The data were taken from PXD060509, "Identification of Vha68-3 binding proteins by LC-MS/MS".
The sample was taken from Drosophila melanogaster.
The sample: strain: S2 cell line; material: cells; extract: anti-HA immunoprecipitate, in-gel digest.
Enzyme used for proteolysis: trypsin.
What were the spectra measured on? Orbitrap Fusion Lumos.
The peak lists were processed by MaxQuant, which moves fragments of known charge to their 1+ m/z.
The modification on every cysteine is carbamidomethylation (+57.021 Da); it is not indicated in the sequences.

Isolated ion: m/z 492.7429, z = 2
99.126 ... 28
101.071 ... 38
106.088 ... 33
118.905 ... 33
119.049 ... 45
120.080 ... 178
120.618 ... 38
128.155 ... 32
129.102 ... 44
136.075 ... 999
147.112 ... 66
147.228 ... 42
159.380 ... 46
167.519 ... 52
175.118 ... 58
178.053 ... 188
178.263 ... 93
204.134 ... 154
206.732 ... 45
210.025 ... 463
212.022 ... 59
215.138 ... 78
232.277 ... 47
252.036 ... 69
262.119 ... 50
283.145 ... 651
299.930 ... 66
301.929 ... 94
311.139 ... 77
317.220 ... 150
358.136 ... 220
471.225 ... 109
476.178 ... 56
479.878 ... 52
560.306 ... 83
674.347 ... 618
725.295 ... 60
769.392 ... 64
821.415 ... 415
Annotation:
147.11,y(1)
204.13,y(2)
317.22,y(3)
560.31,y(5)
674.35,y(6)
821.42,y(7)
311.14,b(2)
129.10,y(1)-H2O
283.15,a(2)
262.12,internal FN
358.14,internal NDQ
101.07,imm. Q
120.08,imm. F
136.08,imm. Y
Possible identities:
#1 YFNDQIGK (prob. 0.98)
Modifications: none; Molecular formula: C45H65N11O14; Monoisotopic mass: 983.4712 Da; Error: +0.0 ppm; Share of listed intensity explained: 66%; Backbone bonds with an ion: 6 of 7; Observed mass: 983.471 Da; Residues the ladder does not order: D4-Q5